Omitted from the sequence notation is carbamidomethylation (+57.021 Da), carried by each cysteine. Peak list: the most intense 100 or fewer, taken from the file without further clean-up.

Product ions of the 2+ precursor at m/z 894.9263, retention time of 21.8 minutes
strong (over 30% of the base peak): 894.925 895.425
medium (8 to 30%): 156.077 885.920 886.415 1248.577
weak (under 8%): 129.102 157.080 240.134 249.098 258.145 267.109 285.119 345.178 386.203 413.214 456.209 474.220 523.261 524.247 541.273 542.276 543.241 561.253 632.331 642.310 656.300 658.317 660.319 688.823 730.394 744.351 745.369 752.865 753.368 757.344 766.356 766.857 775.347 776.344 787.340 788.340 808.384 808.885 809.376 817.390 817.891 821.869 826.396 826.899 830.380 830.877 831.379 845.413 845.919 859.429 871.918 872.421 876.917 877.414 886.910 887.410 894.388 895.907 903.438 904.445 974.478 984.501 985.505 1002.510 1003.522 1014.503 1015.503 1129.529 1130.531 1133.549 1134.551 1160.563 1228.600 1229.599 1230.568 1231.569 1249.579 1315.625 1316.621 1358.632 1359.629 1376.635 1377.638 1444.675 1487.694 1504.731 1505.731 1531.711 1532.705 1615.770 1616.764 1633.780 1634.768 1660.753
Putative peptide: KESESVDKVMDQKEH [high, 99%]
Mods: none
Elemental formula: C73H121N21O29S
Theoretical neutral mass: 1787.8360 Da
Precursor error: +1.2 ppm
Intensity explained: 92%
Bond coverage: 14 of 14
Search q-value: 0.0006
From protein: Heterogeneous nuclear ribonucleoprotein D0 (HNRNPD, Q14103)
Location: 146-160
Neutral mass: 1787.838 Da
Peptide ends: one end was not made by the enzyme
Residues whose order the peaks leave open: none
Matched peaks: 156.077 y1, 157.080 y1 isotope, 240.134 b2-H2O, 258.145 b2, 267.109 y2-H2O, 285.119 y2, 345.178 b3, 386.203 int. QKE, 413.214 y3, 456.209 b4-H2O, 474.220 b4, 523.261 y4-H2O, 524.247 y4-NH3, 541.273 y4, 542.276 y4 isotope, 543.241 b5-H2O, 561.253 b5, 642.310 b6-H2O, 656.300 y5, 658.317 y11^2+, 660.319 b6, 688.823 b12^2+, 744.351 b13-NH3^2+, 752.865 b13^2+, 753.368 b13^2+ isotope, 766.356 y13^2+, 766.857 y13^2+ isotope, 775.347 b7, 776.344 b7 isotope, 787.340 y6, 788.340 y6 isotope, 808.384 b14-H2O^2+, 808.885 b14-H2O^2+ isotope, 817.390 b14^2+, 817.891 b14^2+ isotope, 821.869 y14-H2O^2+, 830.877 y14^2+, 831.379 y14^2+ isotope, 885.920 p-H2O^2+, 886.415 y7, 887.410 y7 isotope, 894.925 p^2+, 895.425 p^2+ isotope, 903.438 b8, 904.445 b8 isotope, 984.501 b9-H2O, 985.505 b9-H2O isotope, 1002.510 b9, 1003.522 b9 isotope, 1014.503 y8, 1015.503 y8 isotope, 1129.529 y9, 1130.531 y9 isotope, 1133.549 b10, 1134.551 b10 isotope, 1228.600 y10, 1229.599 y10 isotope, 1230.568 b11-H2O, 1231.569 b11-H2O isotope, 1248.577 b11, 1249.579 b11 isotope, 1315.625 y11, 1316.621 y11 isotope, 1358.632 b12-H2O, 1359.629 b12-H2O isotope, 1376.635 b12, 1377.638 b12 isotope, 1444.675 y12, 1487.694 b13-NH3, 1504.731 b13, 1505.731 b13 isotope, 1531.711 y13, 1532.705 y13 isotope, 1615.770 b14-H2O, 1616.764 b14-H2O isotope, 1633.780 b14, 1660.753 y14

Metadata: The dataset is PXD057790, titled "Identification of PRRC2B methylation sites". Sample: Homo sapiens. Experimental condition: strain: HEK 293T; extract: chymotrypsin digest. The proteins underwent chymotrypsin digestion. Acquisition: HCD on Q Exactive.